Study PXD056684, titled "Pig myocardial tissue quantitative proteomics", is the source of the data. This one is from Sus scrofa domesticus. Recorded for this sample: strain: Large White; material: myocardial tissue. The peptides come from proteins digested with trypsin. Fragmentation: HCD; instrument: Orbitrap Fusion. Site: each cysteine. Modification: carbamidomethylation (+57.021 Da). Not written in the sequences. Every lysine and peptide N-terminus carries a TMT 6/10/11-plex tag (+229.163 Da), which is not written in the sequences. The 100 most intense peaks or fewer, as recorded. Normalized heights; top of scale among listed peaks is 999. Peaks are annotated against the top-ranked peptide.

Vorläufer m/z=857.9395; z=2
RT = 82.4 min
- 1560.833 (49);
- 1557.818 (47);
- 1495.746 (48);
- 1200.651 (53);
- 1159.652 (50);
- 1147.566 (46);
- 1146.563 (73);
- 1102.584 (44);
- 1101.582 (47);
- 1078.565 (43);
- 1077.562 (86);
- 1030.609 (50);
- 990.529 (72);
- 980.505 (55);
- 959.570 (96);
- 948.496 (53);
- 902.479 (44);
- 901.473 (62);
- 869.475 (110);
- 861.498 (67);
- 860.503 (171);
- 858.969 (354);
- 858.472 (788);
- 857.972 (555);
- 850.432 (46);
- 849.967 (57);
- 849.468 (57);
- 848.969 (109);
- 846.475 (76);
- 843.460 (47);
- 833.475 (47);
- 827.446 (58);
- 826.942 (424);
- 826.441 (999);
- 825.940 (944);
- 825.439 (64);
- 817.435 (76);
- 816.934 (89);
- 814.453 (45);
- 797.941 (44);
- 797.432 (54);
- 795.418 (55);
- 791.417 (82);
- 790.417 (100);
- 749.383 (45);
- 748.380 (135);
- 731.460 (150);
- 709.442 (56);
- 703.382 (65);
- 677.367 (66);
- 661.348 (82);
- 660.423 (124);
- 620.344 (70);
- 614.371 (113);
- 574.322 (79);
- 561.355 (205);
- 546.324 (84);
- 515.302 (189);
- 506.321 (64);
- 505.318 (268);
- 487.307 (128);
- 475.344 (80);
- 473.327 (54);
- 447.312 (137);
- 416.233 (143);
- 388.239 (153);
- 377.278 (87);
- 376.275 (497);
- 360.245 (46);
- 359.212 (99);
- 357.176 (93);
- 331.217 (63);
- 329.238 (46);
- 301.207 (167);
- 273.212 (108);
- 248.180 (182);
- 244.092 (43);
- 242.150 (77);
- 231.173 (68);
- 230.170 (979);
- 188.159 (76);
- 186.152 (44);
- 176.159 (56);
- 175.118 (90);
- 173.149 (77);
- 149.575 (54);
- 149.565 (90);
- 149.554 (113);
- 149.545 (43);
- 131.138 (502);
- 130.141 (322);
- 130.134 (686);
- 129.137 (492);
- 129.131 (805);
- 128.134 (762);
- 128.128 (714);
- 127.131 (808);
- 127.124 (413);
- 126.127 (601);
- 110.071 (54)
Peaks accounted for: y1 at 376.275; y2 at 505.318; y3 at 620.344; b1 at 301.207; b2 at 388.239; b3 at 574.322; b4 at 661.348; b5 at 748.380; b7 at 948.496; y2-18 at 487.307; y4-64 at 703.382; y5-64 at 790.417; y7-64 at 990.529; y8-64 at 1077.562; b6-18 at 843.460; b9-64 at 1146.563; a1 at 273.212; a2 at 360.245; a3 at 546.324; parent-64^2 at 825.940; intact tag at 230.170; tag reporter at 126.127; tag reporter at 127.124; tag reporter at 127.131; tag reporter at 128.128; tag reporter at 128.134; tag reporter at 129.131; tag reporter at 129.137; tag reporter at 130.134; tag reporter at 130.141; tag reporter at 131.138; intact tag M+1 at 231.173; y1 M+1 at 377.278; y2 M+1 at 506.321; b5 M+1 at 749.383; y5-64 M+1 at 791.417; parent-64^2 M+1 at 826.441; parent-64^2 M+2 at 826.942; parent-64^2 M+3 at 827.446; y8-64 M+1 at 1078.565; b9-64 M+1 at 1147.566
Leading candidate: ASWSSLSM(ox)DEK
Posterior probability: 0.99
Modified residues: oxidation on M8; Formula: C68[13C]8H121N15[15N]2O25S; Theoretical neutral mass: 1713.8649 Da; Error: -0.3 ppm; Bonds covered: 9 of 10; Neutral mass: 1713.864 Da